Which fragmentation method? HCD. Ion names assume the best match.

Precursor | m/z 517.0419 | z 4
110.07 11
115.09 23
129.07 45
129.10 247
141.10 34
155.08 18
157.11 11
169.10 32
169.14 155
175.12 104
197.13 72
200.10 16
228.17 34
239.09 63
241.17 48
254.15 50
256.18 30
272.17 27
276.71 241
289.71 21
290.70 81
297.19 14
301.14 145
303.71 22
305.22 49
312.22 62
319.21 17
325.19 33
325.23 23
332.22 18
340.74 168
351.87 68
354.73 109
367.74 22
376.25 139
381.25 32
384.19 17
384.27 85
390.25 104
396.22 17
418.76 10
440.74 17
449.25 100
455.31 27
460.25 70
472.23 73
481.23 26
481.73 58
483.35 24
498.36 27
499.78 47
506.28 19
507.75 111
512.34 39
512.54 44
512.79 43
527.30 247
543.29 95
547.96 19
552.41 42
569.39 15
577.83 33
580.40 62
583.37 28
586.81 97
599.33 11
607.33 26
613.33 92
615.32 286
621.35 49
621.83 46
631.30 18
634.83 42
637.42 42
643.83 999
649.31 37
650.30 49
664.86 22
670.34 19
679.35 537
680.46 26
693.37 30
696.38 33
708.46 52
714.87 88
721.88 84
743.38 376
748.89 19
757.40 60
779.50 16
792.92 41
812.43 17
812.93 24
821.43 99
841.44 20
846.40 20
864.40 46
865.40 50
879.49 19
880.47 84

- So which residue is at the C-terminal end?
  R, arginine.

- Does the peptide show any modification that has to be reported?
  No, nothing to report.

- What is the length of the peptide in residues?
  21 residues in total.

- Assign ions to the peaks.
  internal GA: 129.07
y1-H2O: 157.11
internal PV-CO: 169.14
y1: 175.12
internal PV: 197.13
internal GAA: 200.10
internal VK: 228.17
b4^2: 241.17
internal PVG: 254.15
b2: 256.18
b5^2: 290.70
b6^2: 319.21
internal PVGA: 325.19
b7^2: 354.73
b8-H2O^2: 381.25
b3: 384.27
b8^2: 390.25
b9^2: 418.76
y8-NH3^2: 440.74
y8^2: 449.25
y4: 460.25
y9^2: 499.78
p-H2O^4: 512.54
p-NH3^4: 512.79
y10^2: 543.29
a5: 552.41
b5: 580.40
y11^2: 586.81
y5-NH3: 599.33
y12^2: 615.32
y13-H2O^2: 634.83
b6: 637.42
y13^2: 643.83
y14-H2O^2: 670.34
y14^2: 679.35
a7: 680.46
y6-NH3: 696.38
b7: 708.46
y15^2: 714.87
y16^2: 743.38
b8: 779.50
y17^2: 792.92
y18^2: 841.44
y8-H2O: 879.49
y8-NH3: 880.47

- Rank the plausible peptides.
  RVKPVGAAGGSSTPSPRPSTR
Posterior probability: 99%
Other contenders: none close

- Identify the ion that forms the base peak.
  The ion y13^2 gives the peak at m/z 643.83; it corresponds to the last 13 residues (GGSSTPSPRPSTR), charge 2+.

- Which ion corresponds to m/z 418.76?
  The identity of the m/z 418.76 peak is b9^2: the first 9 residues (RVKPVGAAG), charge 2+.

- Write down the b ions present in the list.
  b2, b3, b4, b5, b6, b7, b8 and b9.

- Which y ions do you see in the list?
  y1, y4, y8, y9, y10, y11, y12, y13, y14, y15, y16, y17 and y18.